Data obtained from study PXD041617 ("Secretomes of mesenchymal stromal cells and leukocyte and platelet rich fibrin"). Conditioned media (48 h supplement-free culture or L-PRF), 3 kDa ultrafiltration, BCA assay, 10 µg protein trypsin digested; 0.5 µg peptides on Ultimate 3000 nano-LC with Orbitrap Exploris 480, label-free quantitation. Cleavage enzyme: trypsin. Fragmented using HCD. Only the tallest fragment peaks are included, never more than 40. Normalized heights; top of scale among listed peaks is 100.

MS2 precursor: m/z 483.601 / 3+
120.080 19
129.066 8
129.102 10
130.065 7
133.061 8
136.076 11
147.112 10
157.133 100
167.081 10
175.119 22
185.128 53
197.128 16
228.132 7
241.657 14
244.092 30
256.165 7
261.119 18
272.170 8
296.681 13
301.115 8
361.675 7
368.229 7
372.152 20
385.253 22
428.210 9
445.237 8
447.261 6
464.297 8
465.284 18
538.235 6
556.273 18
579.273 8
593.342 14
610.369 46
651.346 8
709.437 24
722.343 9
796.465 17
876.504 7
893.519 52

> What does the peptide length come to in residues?
It contains 14 residues.

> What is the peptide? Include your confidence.
  ALAGDQPSVQPPLR (99%)

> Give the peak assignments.
157.133 = a2, 185.128 = b2, 893.519 = y8, 610.369 = y5, 244.092 = internal DQ, 709.437 = y6, 385.253 = y3, 175.119 = y1, 372.152 = internal AGDQ, 465.284 = y4-NH3, 556.273 = b6, 796.465 = y7, 241.657 = y4^2+, 593.342 = y5-NH3, 722.343 = b8-H2O, 428.210 = b5, 464.297 = y4-H2O, 129.066 = internal AG, 301.115 = internal GDQ, 876.504 = y8-NH3, 228.132 = internal VQ, 368.229 = y3-NH3, 256.165 = b3, 447.261 = y8^2+

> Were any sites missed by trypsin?
There are none.

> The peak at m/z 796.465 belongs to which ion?
The ion y7 accounts for m/z 796.465: the last 7 residues (SVQPPLR), charge 1+.

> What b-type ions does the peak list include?
b2, b3, b5 and b6.

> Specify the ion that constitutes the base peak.
The peak at m/z 157.133 is assigned to a2, which represents the first 2 residues (AL), charge 1+, minus CO.